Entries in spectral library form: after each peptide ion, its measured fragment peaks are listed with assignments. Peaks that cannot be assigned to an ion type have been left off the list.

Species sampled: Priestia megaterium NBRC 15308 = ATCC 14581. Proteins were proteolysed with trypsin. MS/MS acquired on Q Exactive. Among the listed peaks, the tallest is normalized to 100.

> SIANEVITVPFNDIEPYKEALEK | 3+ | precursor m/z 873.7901
<pre>
185.164=4 = internal VI-CO
186.087=12 = internal AN
197.129=11 = internal VP
201.123=24 = b_2
213.159=5 = internal VI
215.138=4 = internal IT
217.133=17 = internal PF-CO
226.082=8 = internal NE-H2O
244.092=15 = internal NE
245.128=11 = internal PF
258.145=9 = y_2-H2O
276.155=5 = y_2
296.197=16 = internal VIT-H2O
314.207=6 = internal VIT
315.130=18 = internal ANE
325.150=5 = internal NEV-H2O
343.161=19 = internal NEV
359.171=14 = internal PFN
369.176=17 = b_4-NH3
414.197=5 = internal ANEV
460.276=10 = y_4
474.198=41 = internal PFND
497.234=13 = b_5-H2O
498.220=12 = b_5-NH3
515.245=8 = b_5
571.310=7 = y_5-H2O
587.282=6 = internal PFNDI
596.304=4 = b_6-H2O
597.289=4 = b_6-NH3
702.381=17 = internal PYKEAL
716.323=10 = internal PFNDIE
977.529=56 = y_8
1088.560=11 = y_9-H2O
1106.569=18 = y_9
1219.655=14 = y_10
1334.677=6 = y_11
1448.722=16 = y_12
1595.805=4 = y_13
1674.833=10 = y_14-H2O
1692.848=100 = y_14
</pre>
Assignment confidence: 99%

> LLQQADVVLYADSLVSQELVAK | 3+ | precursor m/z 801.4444
<pre>
185.165=10 = internal VL-CO
187.108=10 = internal VS
199.180=27 = a_2
200.139=16 = y_2-H2O
201.123=11 = y_2-NH3
203.066=11 = internal DS
207.113=25 = internal YA-CO
213.160=12 = internal VL
216.098=36 = internal SQ
218.150=62 = y_2
227.175=15 = b_2
235.108=22 = internal YA
242.149=15 = internal LQ
243.133=16 = internal EL
249.159=24 = internal LY-CO
257.124=17 = internal QQ
277.154=18 = internal LY
286.139=11 = internal ADV
314.169=16 = internal DVV
315.129=11 = internal QAD
317.218=54 = y_3
342.201=10 = internal ELV
345.140=38 = internal SQE
350.135=25 = internal YAD
371.191=15 = internal QEL
427.256=12 = internal DVVL
430.302=38 = y_4
443.189=11 = internal QQAD
444.208=11 = internal VSQE
458.224=31 = internal SQEL
559.343=23 = y_5
669.359=15 = b_6
670.378=21 = y_6-NH3
687.400=16 = y_6
768.425=47 = b_7
774.434=100 = y_7
850.468=17 = b_8-NH3
867.492=90 = b_8
873.502=91 = y_8
980.576=56 = b_9
986.586=11 = y_9
1188.646=17 = y_11
</pre>
Assignment confidence: 99%

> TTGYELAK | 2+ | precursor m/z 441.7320
<pre>
74.061=51 = a_1
84.045=11 = E-H2O immonium
84.081=16 = K-NH3 immonium
86.097=16 = L/I immonium
102.055=2 = E immonium
129.102=18 = y_1-H2O
130.086=100 = y_1-NH3
131.081=2 = internal TG-CO
136.076=19 = Y immonium
141.066=5 = internal TG-H2O
147.113=10 = y_1
157.133=2 = internal LA-CO
159.076=9 = internal TG
175.107=42 = a_2
185.092=6 = b_2-H2O
185.128=1 = internal LA
193.097=7 = internal GY-CO
200.139=1 = y_2-H2O
201.123=8 = y_2-NH3
203.102=15 = b_2
218.150=6 = y_2
221.092=5 = internal GY
242.113=1 = b_3-H2O
293.111=2 = internal YE
314.206=1 = y_3-NH3
331.233=4 = y_3
350.135=2 = internal GYE
460.275=1 = y_4
623.335=2 = y_5
680.362=1 = y_6
</pre>
Assignment confidence: 99%